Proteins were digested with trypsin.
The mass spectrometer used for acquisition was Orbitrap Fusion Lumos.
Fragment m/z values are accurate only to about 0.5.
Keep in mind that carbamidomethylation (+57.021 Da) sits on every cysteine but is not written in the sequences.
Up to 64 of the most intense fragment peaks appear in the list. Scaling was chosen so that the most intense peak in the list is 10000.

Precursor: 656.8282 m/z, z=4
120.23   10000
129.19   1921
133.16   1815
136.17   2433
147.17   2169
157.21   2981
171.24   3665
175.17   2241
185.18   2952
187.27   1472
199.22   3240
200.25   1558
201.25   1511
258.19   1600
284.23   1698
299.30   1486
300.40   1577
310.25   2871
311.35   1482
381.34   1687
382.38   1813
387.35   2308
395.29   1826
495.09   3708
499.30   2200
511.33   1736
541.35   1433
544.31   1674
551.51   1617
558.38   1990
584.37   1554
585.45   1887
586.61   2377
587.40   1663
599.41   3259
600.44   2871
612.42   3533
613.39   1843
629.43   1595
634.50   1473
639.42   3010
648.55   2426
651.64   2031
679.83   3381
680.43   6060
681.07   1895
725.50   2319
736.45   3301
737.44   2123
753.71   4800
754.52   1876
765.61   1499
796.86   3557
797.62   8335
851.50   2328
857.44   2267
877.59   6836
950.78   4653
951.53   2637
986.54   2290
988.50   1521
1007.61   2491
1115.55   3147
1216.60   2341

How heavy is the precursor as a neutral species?
Mass (neutral) 2623.284 Da, computed as (m/z − 1.00728) × 4.

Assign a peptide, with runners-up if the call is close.
LAEQGIIFCSFGEAIHDHPDLVR
How sure: very strong

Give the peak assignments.
- imm(F), 120.23
- a2 or y1-H2O, 157.21
- y1, 175.17
- b2, 185.18
- y5^2, 300.40
- y3, 387.35
- y8^2, 495.09
- b5, 499.30
- a6, 584.37
- y5, 599.41
- b6, 612.42
- b6+i, 613.39
- y11^2, 651.64
- y12^2, 679.83
- b7, 725.50
- y6, 736.45
- y13^2, 753.71
- y14^2, 796.86
- y7, 851.50
- y16^2, 950.78
- y8, 988.50
- b22-H2O^2, 1216.60

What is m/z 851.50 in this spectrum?
What appears at m/z 851.50 is y7, namely the last 7 residues (DHPDLVR), charge 1+.

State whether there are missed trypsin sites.
None were missed.

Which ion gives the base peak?
m/z 120.23 is due to imm(F), that is, the immonium ion of phenylalanine.